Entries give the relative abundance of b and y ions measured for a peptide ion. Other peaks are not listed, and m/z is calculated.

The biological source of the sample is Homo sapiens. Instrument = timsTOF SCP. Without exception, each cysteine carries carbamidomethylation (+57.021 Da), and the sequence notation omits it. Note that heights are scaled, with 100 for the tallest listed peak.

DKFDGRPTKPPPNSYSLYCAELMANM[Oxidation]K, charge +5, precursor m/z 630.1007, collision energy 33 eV
479.228|5 y4
542.235|100 y9++
610.269|45 y5
723.353|62 y6
850.923|77 b15++
852.395|32 y7
923.432|47 y8
950.981|63 b17++
1032.513|32 b18++

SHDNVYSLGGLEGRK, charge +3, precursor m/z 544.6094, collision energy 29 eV
360.235|100 y3
487.222|75 b9++
489.278|36 y4
553.237|48 b5
659.383|69 y6
704.365|99 y13++
716.300|65 b6
716.405|66 y7
803.332|76 b7
829.489|48 y8

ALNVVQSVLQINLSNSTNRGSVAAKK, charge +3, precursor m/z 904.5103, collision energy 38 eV
299.171|63 b3
398.240|100 b4
497.308|39 b5
559.817|35 y11++
625.367|26 b6
712.399|44 b7
716.897|39 y14++
811.467|46 b8
830.460|23 y16++
894.490|27 y17++
924.551|27 b9
951.032|37 y18++
1000.566|31 y19++
1031.596|42 y10
1044.082|55 y20++
1052.610|51 b10
1108.111|28 y21++
1157.646|41 y22++

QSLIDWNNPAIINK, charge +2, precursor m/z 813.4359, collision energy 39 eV
261.156|38 y2
329.182|69 b3
374.240|100 y3
442.266|56 b4
487.324|70 y4
557.293|21 b5
558.361|48 y5
655.414|34 y6
743.372|18 b6
769.457|66 y7
883.500|50 y8
971.458|35 b8
1184.606|99 y10
1297.690|38 y11
1365.716|33 b12

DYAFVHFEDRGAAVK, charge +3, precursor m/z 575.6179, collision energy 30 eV
279.098|30 b2
301.193|30 y6++
350.135|35 b3
358.706|37 y7++
496.762|24 y9++
497.203|33 b4
565.291|75 y10++
601.378|17 y6
614.825|100 y11++
688.359|34 y12++
704.818|39 b12++
716.405|31 y7
723.878|53 y13++
733.330|19 b6
740.336|22 b13++
789.870|20 b14++
805.410|22 y14++
845.448|21 y8
992.516|29 y9
1009.441|22 b8
1129.575|6 y10

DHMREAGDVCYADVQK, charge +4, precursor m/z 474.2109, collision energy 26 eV
456.685|100 b8++
489.267|30 y4
506.219|49 b9++
560.304|19 y5
723.367|29 y6
810.333|42 b14++
912.363|30 b8
1011.431|27 b9

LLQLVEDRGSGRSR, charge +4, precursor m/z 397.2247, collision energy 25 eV
310.167|79 y6++
388.218|72 y7++
445.731|100 y8++
510.252|58 y9++
559.787|49 y10++
616.329|85 y11++
680.358|87 y12++

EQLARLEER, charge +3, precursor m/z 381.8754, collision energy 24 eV
304.162|77 y2
351.698|82 y5++
387.217|100 y6++
433.204|31 y3
443.759|94 y7++
507.788|59 y8++
546.288|22 y4
598.331|81 b5
711.415|5 b6